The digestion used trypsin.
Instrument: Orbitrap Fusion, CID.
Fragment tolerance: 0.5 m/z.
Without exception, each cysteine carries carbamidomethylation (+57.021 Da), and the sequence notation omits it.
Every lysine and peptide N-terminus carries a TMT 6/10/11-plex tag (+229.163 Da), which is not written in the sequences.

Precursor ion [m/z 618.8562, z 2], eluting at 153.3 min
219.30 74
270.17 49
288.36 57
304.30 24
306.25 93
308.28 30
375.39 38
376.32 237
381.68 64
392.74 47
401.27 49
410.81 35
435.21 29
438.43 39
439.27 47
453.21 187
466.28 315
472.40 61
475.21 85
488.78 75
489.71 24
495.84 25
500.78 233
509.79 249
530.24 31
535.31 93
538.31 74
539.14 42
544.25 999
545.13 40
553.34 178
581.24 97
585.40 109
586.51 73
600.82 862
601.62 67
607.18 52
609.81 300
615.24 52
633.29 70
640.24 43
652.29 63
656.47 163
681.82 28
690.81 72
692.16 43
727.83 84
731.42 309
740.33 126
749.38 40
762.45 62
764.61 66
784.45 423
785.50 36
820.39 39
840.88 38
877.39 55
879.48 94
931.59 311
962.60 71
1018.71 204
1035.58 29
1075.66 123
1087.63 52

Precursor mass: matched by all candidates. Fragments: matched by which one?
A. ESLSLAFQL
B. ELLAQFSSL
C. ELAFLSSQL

The answer is B.

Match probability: 0.99
Fragment ions: 219.30 [y2], 306.25 [y3], 453.21 [y4], 581.24 [y5], 652.29 [y6], 472.40 [b2], 585.40 [b3], 656.47 [b4], 784.45 [b5], 931.59 [b6], 1018.71 [b7], 435.21 [y4-H2O], 1087.63 [b8-H2O], 609.81 [p-H2O^2], 785.50 [b5+i]